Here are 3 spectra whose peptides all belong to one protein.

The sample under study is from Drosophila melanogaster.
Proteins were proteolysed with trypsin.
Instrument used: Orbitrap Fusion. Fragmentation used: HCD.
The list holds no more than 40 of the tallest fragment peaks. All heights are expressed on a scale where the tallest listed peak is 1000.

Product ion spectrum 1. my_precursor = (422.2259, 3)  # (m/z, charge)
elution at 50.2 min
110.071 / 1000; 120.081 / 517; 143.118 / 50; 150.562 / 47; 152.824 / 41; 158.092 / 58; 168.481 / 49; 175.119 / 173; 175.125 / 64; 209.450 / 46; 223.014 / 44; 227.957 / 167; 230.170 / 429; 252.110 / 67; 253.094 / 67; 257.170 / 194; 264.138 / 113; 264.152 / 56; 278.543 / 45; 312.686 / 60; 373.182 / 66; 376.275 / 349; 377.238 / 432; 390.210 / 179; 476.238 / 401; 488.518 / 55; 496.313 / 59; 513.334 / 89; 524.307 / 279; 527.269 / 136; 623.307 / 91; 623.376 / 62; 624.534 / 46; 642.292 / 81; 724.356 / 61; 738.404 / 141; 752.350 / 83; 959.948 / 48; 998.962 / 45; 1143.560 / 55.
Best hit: [TMT6plex]-FFVDHNTR (0.99)
Fragment annotation:
110.071 / 1000 <imm. H>; 120.081 / 517 <imm. F>; 143.118 / 50 <?>; 150.562 / 47 <?>; 152.824 / 41 <?>; 158.092 / 58 <y1-NH3>; 168.481 / 49 <?>; 175.119 / 173 <y1>; 175.125 / 64 <?>; 209.450 / 46 <?>; 223.014 / 44 <?>; 227.957 / 167 <?>; 230.170 / 429 <intact tag>; 252.110 / 67 <internal HN>; 253.094 / 67 <internal DH>; 257.170 / 194 <?>; 264.138 / 113 <y4++>; 264.152 / 56 <?>; 278.543 / 45 <?>; 312.686 / 60 <?>; 373.182 / 66 <y3-NH3>; 376.275 / 349 <?>; 377.238 / 432 <b1>; 390.210 / 179 <y3>; 476.238 / 401 <?>; 488.518 / 55 <?>; 496.313 / 59 <a2>; 513.334 / 89 <?>; 524.307 / 279 <b2>; 527.269 / 136 <y4>; 623.307 / 91 <?>; 623.376 / 62 <b3>; 624.534 / 46 <?>; 642.292 / 81 <y5>; 724.356 / 61 <?>; 738.404 / 141 <b4>; 752.350 / 83 <?>; 959.948 / 48 <?>; 998.962 / 45 <?>; 1143.560 / 55 <?>.

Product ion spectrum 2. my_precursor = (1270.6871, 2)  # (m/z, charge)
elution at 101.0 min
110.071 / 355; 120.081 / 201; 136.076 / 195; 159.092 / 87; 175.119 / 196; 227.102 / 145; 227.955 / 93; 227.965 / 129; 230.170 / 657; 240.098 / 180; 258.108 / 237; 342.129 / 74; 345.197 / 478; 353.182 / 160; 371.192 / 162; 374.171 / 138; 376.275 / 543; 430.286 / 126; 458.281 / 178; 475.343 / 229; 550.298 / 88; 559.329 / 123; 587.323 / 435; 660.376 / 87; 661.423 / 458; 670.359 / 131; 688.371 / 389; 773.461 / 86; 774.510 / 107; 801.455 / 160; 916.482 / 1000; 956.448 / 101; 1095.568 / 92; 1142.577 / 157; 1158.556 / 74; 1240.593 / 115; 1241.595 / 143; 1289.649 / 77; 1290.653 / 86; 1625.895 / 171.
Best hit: [TMT6plex]-DIETIDPEFYNSLIWVK[TMT6plex] (0.99)
Fragment annotation:
110.071 / 355 <?>; 120.081 / 201 <imm. F>; 136.076 / 195 <imm. Y>; 159.092 / 87 <imm. W>; 175.119 / 196 <?>; 227.102 / 145 <internal PE>; 227.955 / 93 <?>; 227.965 / 129 <?>; 230.170 / 657 <intact tag>; 240.098 / 180 <?>; 258.108 / 237 <?>; 342.129 / 74 <internal DPE>; 345.197 / 478 <b1>; 353.182 / 160 <?>; 371.192 / 162 <?>; 374.171 / 138 <internal PEF>; 376.275 / 543 <y1>; 430.286 / 126 <a2>; 458.281 / 178 <b2>; 475.343 / 229 <y2>; 550.298 / 88 <?>; 559.329 / 123 <a3>; 587.323 / 435 <b3>; 660.376 / 87 <a4>; 661.423 / 458 <y3>; 670.359 / 131 <b4-H2O>; 688.371 / 389 <b4>; 773.461 / 86 <a5>; 774.510 / 107 <y4>; 801.455 / 160 <b5>; 916.482 / 1000 <b6>; 956.448 / 101 <?>; 1095.568 / 92 <?>; 1142.577 / 157 <b8>; 1158.556 / 74 <?>; 1240.593 / 115 <?>; 1241.595 / 143 <?>; 1289.649 / 77 <b9>; 1290.653 / 86 <b9 13C>; 1625.895 / 171 <?>.

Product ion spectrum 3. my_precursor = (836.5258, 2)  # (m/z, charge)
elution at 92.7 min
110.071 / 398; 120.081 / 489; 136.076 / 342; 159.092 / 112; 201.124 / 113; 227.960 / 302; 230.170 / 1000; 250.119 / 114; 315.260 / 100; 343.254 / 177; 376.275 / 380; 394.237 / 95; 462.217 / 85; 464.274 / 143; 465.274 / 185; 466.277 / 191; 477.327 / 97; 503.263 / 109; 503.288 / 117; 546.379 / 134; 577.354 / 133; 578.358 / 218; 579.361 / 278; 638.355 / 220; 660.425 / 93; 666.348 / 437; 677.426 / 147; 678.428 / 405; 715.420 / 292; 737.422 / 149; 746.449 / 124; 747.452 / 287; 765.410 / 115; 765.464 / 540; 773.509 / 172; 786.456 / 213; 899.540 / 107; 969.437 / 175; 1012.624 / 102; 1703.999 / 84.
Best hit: [TMT6plex]-SGELVAILNGLK[TMT6plex] (0.99)
Fragment annotation:
110.071 / 398 <?>; 120.081 / 489 <?>; 136.076 / 342 <?>; 159.092 / 112 <?>; 201.124 / 113 <?>; 227.960 / 302 <?>; 230.170 / 1000 <intact tag>; 250.119 / 114 <?>; 315.260 / 100 <?>; 343.254 / 177 <?>; 376.275 / 380 <y1>; 394.237 / 95 <?>; 462.217 / 85 <?>; 464.274 / 143 <?>; 465.274 / 185 <?>; 466.277 / 191 <?>; 477.327 / 97 <?>; 503.263 / 109 <b3>; 503.288 / 117 <?>; 546.379 / 134 <y3>; 577.354 / 133 <?>; 578.358 / 218 <?>; 579.361 / 278 <?>; 638.355 / 220 <?>; 660.425 / 93 <y4>; 666.348 / 437 <?>; 677.426 / 147 <?>; 678.428 / 405 <y11++>; 715.420 / 292 <b5>; 737.422 / 149 <?>; 746.449 / 124 <?>; 747.452 / 287 <?>; 765.410 / 115 <?>; 765.464 / 540 <?>; 773.509 / 172 <y5>; 786.456 / 213 <b6>; 899.540 / 107 <b7>; 969.437 / 175 <?>; 1012.624 / 102 <b8>; 1703.999 / 84 <?>.

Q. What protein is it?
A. E3 ubiquitin-protein ligase Su(dx) (Su(dx), Q9Y0H4).

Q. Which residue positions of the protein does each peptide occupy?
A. SGELVAILNGLK (165-176), FFVDHNTR (538-545), DIETIDPEFYNSLIWVK (722-738).

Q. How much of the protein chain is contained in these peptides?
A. covered=37; length=949 residues; coverage=4%